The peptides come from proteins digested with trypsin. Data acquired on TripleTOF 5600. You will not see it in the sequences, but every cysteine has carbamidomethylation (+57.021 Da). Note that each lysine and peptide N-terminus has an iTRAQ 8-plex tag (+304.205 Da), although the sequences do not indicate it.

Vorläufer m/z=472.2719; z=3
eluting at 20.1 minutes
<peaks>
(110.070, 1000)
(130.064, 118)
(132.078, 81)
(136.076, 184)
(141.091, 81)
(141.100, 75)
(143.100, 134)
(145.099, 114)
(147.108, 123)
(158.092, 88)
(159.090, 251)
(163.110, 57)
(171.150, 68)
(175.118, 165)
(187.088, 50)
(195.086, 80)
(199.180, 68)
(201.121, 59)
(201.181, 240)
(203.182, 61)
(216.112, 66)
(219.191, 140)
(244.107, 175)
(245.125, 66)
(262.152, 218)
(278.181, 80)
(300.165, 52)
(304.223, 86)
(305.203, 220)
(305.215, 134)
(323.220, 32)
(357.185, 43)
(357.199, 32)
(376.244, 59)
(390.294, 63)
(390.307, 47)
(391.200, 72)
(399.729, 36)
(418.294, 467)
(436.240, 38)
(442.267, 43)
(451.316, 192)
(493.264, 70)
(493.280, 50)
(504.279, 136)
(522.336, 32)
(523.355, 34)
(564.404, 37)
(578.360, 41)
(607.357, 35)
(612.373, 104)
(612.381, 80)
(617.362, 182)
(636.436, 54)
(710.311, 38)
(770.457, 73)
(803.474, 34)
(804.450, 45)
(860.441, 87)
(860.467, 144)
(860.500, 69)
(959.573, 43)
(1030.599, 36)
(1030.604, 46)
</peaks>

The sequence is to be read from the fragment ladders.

The neutral mass calculated from the precursor m/z 472.2719 and charge 3+ is 1413.794 Da.

Reading from the C-terminal end, the y series starts at water plus a proton (19.018):
y1 175.118: +156.100 = R
y2 262.152: +87.034 = S
y3 391.200: +129.048 = E
y4 504.279: +113.079 = L/I
y5 617.362: +113.083 = L/I
y7 860.467: +243.105 = possibly D + Q, or E + N, or G + W (order not shown)
End of the y ladder to MH+: 554.33 = possibly H + L/I, after taking off the terminal +304.21 (order not shown)

b ladder from the N-terminus, baseline proton = 1.007:
b1 418.294: +417.287 = L/I with the terminal +304.21
b3 612.381: +194.087 = possibly G + H, or P + P (order not shown)

b 418.294 plus y 860.467 differs from the neutral mass plus two protons by 137.05 = H
b 612.381 plus y 860.467 differs from the neutral mass plus two protons by 57.04 = G
b 612.381 plus y 617.362 differs from the neutral mass plus two protons by 186.07 = W

The peptide IHGWLIESR is the match, with a theoretical mass of 1413.804 Da. The masses do not tell L from I, so that choice is not read from the ladders.

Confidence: 0.99
Peak assignments: 175.118 (y1) | 262.152 (y2) | 391.200 (y3) | 504.279 (y4) | 617.362 (y5) | 860.467 (y7) | 418.294 (b1) | 278.181 (b2++) | 612.381 (b3) | 399.729 (b4++) | 158.092 (y1-NH3) | 245.125 (y2-NH3) | 390.307 (a1) | 195.086 (internal HG) | 216.112 (internal GW-CO) | 244.107 (internal GW) | 110.070 (H immonium) | 159.090 (W immonium) | 305.215 (tag ion)